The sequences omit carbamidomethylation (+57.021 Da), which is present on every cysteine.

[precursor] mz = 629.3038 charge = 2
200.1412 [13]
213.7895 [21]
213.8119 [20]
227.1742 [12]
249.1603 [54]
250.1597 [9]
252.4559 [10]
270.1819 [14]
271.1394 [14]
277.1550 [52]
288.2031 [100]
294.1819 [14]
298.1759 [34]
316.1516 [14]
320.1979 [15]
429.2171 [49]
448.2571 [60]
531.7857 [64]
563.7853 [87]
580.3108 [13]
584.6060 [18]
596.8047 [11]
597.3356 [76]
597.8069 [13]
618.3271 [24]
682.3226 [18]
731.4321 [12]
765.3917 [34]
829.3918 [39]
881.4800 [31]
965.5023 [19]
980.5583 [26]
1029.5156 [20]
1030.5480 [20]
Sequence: MPK[Lactyl]FSM[Oxidation]PGFK [90%]
Mods: lactylation on K3 and oxidation on M6
Monoisotopic mass: 1256.5934 Da
Bonds covered: 6 of 9
From protein: Neuroblast differentiation-associated protein AHNAK (AHNAK, Q09666)
Taxon: Homo sapiens
Annotation: y2+ (294.1819); y4+ (448.2571); y6+ (682.3226); y7+ (829.3918); y8+ (1029.5156); y9++ (563.7853); b3+ (429.2171); y2-NH3+ (277.1550); y6-CH4SO+ (618.3271); y7-CH4SO+ (765.3917); y9-CH4SO++ (531.7857)

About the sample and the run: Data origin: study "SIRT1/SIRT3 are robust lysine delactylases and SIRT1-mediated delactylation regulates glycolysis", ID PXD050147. This one is from Homo sapiens. Conditions of this sample: strain: HepG2; material: cells; health: hepatoblastoma; genotype: SIRT1 knockout; extract: lysine lactylation peptide enrichment (pan anti-Kla). The enzyme used for digestion was trypsin. The spectra come from Q Exactive HF, and fragmentation was by HCD.